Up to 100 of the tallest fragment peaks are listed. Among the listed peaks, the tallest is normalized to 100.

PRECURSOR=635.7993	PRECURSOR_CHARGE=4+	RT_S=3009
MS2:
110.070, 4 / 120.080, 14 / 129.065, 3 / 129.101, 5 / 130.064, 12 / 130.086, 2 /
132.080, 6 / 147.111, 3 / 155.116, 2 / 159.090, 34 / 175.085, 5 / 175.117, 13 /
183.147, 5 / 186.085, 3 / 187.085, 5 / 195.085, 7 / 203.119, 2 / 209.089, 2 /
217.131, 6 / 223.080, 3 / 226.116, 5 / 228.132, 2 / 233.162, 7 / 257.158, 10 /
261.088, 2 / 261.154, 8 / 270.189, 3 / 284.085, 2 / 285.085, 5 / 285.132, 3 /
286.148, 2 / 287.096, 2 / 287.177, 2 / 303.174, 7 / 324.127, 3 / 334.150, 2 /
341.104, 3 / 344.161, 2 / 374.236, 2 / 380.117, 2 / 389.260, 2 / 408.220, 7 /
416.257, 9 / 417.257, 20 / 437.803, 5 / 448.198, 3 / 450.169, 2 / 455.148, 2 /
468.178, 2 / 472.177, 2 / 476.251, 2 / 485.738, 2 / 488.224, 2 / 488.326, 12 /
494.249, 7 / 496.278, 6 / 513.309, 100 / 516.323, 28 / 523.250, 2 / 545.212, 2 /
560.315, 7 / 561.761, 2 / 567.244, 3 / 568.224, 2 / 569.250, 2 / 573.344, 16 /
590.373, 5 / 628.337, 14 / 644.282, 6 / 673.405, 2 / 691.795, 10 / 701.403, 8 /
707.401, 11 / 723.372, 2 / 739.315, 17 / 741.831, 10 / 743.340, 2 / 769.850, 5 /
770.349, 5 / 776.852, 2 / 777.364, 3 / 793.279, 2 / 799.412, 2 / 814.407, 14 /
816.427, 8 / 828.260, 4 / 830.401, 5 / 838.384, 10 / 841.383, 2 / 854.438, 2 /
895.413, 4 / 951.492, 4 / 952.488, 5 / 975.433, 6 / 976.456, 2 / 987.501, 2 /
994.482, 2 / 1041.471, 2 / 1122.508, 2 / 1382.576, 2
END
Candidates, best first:
1. RIFVGQDNGAVMEFHVSEDFNK selected as M+1 (60%)
2. RIFVGQDN[Deamidated]GAVMEFHVSEDFNK (25%)
Protein match: WD repeat and FYVE domain-containing protein 1 (WDFY1, Q8IWB7) | Protein's organism: Homo sapiens
Fragment ions for the first candidate: 110.070 (imm. H), 120.080 (imm. F), 129.101 (y(1)-H2O), 130.086 (y(1)-NH3), 147.111 (y(1)), 228.132 (int GAV), 261.154 (y(2)), 270.189 (b(2)), 287.096 (int DNG), 287.177 (b(5)^2+), 389.260 (a(3)), 408.220 (y(3)), 417.257 (b(3)), 485.738 (b(9)-NH3^2+), 488.224 (y(8)^2+), 488.326 (a(4)), 494.249 (b(9)^2+), 516.323 (b(4)), 523.250 (y(4)), 545.212 (int MEFH), 561.761 (y(9)^2+), 573.344 (b(5)), 673.405 (a(6)), 691.795 (y(11)^2+), 701.403 (b(6)), 739.315 (y(6)), 776.852 (y(13)^2+), 816.427 (b(7)), 838.384 (y(7)), 975.433 (y(8)), 987.501 (b(9)), 1122.508 (y(9)), 1382.576 (y(11))

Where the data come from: organism=Homo sapiens. The protein sample was treated with trypsin for digestion. Fragmentation used: HCD.